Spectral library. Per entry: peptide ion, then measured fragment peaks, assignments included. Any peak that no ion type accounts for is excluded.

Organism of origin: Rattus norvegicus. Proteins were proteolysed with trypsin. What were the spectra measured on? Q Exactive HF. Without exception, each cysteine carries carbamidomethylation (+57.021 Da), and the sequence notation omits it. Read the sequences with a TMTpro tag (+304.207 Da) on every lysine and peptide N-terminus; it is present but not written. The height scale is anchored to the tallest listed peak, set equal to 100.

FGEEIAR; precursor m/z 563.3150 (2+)
112.09: 4 <imm R-NH3>
120.08: 2 <imm F>
158.09: 6 <y1-NH3>
175.12: 30 <y1>
229.13: 6 <y2-NH3>
246.16: 3 <y2>
305.21: 4 <tag ion>
316.11: 4 <int(GEE)>
342.21: 2 <y3-NH3>
359.24: 12 <y3>
424.29: 2 <a1>
452.28: 5 <b1>
488.28: 12 <y4>
509.30: 3 <b2>
610.35: 2 <a3>
638.35: 11 <b3>
674.35: 6 <y6>
739.39: 5 <a4>
767.39: 35 <b4>
852.48: 2 <a5>
880.47: 8 <b5>
1125.62: 100 <precursor>
Match confidence: firm

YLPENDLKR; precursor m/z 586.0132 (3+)
136.08: 6 <imm Y>
175.12: 21 <y1>
305.21: 15 <tag ion>
440.28: 12 <a1>
456.17: 5 <int(PEND)>
468.28: 34 <b1>
553.37: 5 <a2>
581.36: 40 <b2>
590.40: 5 <y2-NH3>
720.50: 26 <y3>
807.46: 8 <b4>
949.58: 14 <y5>
1036.53: 12 <b6>
1158.64: 9 <y7-NH3>
1175.67: 68 <y7>
1288.76: 22 <y8>
1756.02: 100 <precursor>
Match confidence: firm

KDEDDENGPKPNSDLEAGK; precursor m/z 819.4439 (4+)
305.21: 28 <tag ion>
414.16: 10 <int(PNSD)>
451.32: 23 <y1>
508.34: 85 <y2>
579.38: 100 <y3>
690.41: 12 <y4-H2O>
708.42: 58 <y4>
737.52: 16 <b1>
821.50: 64 <y5>
852.54: 49 <b2>
936.53: 13 <y6>
981.59: 13 <b3>
1023.56: 16 <y7>
1096.61: 66 <b4>
1211.64: 83 <b5>
1234.66: 78 <y9>
1340.68: 33 <b6>
1454.73: 43 <b7>
1511.75: 45 <b8>
1764.01: 25 <y11>
1821.04: 32 <y12>
1935.08: 12 <y13>
2023.08: 17 <b10-H2O>
2179.15: 15 <y15>
2436.23: 35 <b14-H2O>
2678.36: 14 <b16-H2O>
Match confidence: firm

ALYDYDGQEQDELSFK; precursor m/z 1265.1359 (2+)
305.21: 24 <tag ion>
348.26: 16 <a1>
376.25: 66 <b1>
451.32: 60 <y1>
461.34: 7 <a2>
489.34: 53 <b2>
598.39: 46 <y2>
624.40: 9 <a3>
652.40: 36 <b3>
667.41: 4 <y3-H2O>
685.42: 81 <y3>
767.43: 100 <b4>
798.50: 36 <y4>
902.49: 8 <a5>
909.54: 10 <y5-H2O>
927.55: 40 <y5>
930.49: 22 <b5>
1042.57: 27 <y6>
1045.52: 88 <b6>
1102.54: 14 <b7>
1152.62: 3 <y7-H2O>
1153.61: 7 <y7-NH3>
1170.63: 22 <y7>
1202.60: 8 <a8>
1230.60: 31 <b8>
1281.66: 6 <y8-H2O>
1299.67: 20 <y8>
1331.65: 4 <a9>
1359.64: 27 <b9>
1427.73: 5 <y9>
1466.75: 4 <y10-H2O>
1484.75: 53 <y10>
1487.70: 13 <b10>
1599.78: 12 <y11>
1602.72: 32 <b11>
1703.77: 4 <a12>
1731.77: 21 <b12>
1762.84: 18 <y12>
1844.85: 13 <b13>
1877.87: 8 <y13>
1913.87: 5 <b14-H2O>
1931.88: 6 <b14>
Match confidence: firm